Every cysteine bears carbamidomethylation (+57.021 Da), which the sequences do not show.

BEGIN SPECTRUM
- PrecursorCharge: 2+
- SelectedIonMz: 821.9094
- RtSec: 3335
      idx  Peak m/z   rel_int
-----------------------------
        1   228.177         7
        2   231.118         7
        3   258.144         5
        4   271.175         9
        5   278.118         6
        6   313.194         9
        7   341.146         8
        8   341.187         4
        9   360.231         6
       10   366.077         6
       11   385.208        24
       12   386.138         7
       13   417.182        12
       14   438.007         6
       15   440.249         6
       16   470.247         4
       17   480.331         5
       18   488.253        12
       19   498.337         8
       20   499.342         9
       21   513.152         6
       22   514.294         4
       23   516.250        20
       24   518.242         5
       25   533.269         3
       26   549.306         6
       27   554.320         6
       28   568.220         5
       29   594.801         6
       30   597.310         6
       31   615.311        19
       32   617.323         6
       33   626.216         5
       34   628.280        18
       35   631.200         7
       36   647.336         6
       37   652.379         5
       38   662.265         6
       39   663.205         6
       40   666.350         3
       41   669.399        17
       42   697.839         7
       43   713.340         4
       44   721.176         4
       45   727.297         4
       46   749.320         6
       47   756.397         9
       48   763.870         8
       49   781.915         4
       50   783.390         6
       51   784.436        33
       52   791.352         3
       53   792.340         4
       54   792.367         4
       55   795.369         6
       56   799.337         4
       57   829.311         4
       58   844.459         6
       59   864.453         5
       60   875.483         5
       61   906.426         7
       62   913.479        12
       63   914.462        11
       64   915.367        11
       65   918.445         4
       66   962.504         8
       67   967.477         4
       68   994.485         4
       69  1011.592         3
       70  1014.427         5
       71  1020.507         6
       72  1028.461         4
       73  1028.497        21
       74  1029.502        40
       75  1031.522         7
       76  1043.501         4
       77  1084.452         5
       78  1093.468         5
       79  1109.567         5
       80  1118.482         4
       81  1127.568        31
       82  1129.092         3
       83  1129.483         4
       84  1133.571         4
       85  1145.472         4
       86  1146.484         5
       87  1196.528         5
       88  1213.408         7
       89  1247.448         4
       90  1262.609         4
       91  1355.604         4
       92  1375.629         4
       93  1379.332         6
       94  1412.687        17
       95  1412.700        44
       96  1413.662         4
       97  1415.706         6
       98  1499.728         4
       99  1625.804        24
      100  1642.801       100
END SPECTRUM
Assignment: MVN(+0.98)GLVDEDGNPLLR - 0.95
PTMs: deamidation on N3
Calculated monoisotopic mass: 1641.8032 Da
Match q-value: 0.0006
Observed mass: 1641.804 Da
Order not fixed by the main ion series: N3-L5, G10-N11, P12-L13, L14-R15
Labelled peaks:
- 498.337: y4+
- 669.399: y6+
- 784.436: y7+
- 913.479: y8+
- 1028.497: y9+
- 1127.568: y10+
- 1412.700: y13+
- 756.397: y14++
- 231.118: b2+
- 516.250: b5+
- 615.311: b6+
- 1145.472: b11+
- 1355.604: b13+
- 271.175: y2-NH3+
- 480.331: y4-H2O+
- 652.379: y6-NH3+
- 1109.567: y10-H2O+
- 697.839: y13-H2O++
- 386.138: b4-NH3+
- 597.310: b6-H2O+
- 1014.427: b10-NH3+
- 488.253: a5+
- 1642.801: precursor+
- 385.208: internal-VN(+0.98)GL
- 1146.484: b11+ isotope

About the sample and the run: The analysed material came from Arabidopsis thaliana. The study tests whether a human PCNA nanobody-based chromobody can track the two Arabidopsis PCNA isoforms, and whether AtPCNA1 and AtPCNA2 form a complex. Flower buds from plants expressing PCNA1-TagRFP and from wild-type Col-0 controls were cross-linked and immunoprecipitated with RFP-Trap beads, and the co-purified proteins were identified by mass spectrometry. Sample details: material: flower buds; treatment: pull-down with RFP-Trap; extract: formaldehyde cross-linked RFP-Trap immunoprecipitate. Protein cleavage by trypsin. MS used: timsTOF Pro 2.